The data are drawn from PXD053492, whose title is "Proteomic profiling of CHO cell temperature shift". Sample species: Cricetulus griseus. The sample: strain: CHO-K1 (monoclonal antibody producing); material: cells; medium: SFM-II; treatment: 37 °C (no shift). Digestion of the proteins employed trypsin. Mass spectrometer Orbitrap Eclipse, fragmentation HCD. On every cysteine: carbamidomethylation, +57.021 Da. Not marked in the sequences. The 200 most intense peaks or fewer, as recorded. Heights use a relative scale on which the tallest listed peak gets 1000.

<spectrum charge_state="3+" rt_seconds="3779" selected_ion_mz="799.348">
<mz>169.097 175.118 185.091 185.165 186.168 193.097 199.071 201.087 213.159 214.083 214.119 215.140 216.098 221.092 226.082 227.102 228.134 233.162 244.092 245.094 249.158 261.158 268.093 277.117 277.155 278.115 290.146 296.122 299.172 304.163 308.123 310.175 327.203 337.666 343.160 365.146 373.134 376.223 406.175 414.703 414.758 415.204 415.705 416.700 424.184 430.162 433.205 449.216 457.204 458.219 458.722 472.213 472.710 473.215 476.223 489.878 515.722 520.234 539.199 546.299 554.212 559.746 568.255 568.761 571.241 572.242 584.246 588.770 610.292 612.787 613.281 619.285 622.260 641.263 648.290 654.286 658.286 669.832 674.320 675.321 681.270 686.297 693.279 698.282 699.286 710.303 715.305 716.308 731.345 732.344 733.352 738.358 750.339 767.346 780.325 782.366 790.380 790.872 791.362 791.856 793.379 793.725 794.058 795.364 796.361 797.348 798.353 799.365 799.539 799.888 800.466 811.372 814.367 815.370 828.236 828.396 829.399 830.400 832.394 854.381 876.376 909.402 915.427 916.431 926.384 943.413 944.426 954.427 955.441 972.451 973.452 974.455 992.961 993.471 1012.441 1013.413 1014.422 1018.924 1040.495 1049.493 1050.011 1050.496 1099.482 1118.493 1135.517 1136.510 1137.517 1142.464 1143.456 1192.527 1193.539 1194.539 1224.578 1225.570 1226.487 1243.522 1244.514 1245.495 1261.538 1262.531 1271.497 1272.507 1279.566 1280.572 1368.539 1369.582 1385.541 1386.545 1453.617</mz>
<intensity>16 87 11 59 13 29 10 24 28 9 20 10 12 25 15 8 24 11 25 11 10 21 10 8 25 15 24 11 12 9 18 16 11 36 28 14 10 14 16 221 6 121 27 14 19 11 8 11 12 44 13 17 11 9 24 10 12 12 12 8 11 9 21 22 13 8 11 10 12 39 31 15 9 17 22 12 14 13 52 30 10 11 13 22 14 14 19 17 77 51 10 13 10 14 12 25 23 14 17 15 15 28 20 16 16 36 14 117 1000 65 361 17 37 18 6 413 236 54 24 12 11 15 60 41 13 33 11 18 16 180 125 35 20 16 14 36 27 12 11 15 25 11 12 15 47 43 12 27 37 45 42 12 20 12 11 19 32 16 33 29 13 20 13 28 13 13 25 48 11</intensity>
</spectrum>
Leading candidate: AAAENNSGVESSSGYGSPGPTWDR, confident
Intensity explained: 49% | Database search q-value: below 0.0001 | Residues the ladder does not order: P20-T21
Fragment matches: y1 at 175.118 | SP internal at 185.091 | GY-28 internal at 193.097 | AE internal at 201.087 | b3 at 214.119 | EN-28 internal at 216.098 | GY internal at 221.092 | EN-18 internal at 226.082 | EN internal at 244.092 | GYG internal at 278.115 | y2 at 290.146 | SGY internal at 308.123 | y5^2 at 337.666 | b4 at 343.160 | SGYG internal at 365.146 | y7^2 at 414.703 | y7^2 M+1 at 415.204 | y7^2 M+2 at 415.705 | y8-18^2 at 449.216 | b5 at 457.204 | y8^2 at 458.219 | y8^2 M+1 at 458.722 | y3 at 476.223 | b6-17 at 554.212 | y10-17^2 at 559.746 | y10^2 at 568.255 | y10^2 M+1 at 568.761 | b6 at 571.241 | b6 M+1 at 572.242 | PGPTWD internal at 654.286 | b7 at 658.286 | y5 at 674.320 | y5 M+1 at 675.321 | b8-17 at 698.282 | b8-17 M+1 at 699.286 | b8 at 715.305 | b8 M+1 at 716.308 | y6 at 731.345 | y6 M+1 at 732.344 | y6 M+2 at 733.352 | b9-17 at 797.348 | b9-17 M+1 at 798.353 | y7-17 at 811.372 | b9 at 814.367 | b9 M+1 at 815.370 | y7 at 828.396 | y7 M+1 at 829.399 | y7 M+2 at 830.400 | y8 at 915.427 | y8 M+1 at 916.431 | b10-17 at 926.384 | b10 at 943.413 | y9-18 at 954.427 | y9 at 972.451 | y9 M+1 at 973.452 | y9 M+2 at 974.455 | b11-18 at 1012.441 | b11-17 at 1013.413 | b11-17 M+1 at 1014.422 | y20-17^2 at 1018.924 | y10-17 at 1118.493 | y10 at 1135.517 | y11 at 1192.527 | y11 M+1 at 1193.539 | y11 M+2 at 1194.539 | b14-18 at 1243.522 | b14-17 at 1244.514 | b14 at 1261.538 | b14 M+1 at 1262.531 | y12 at 1279.566 | y14 at 1453.617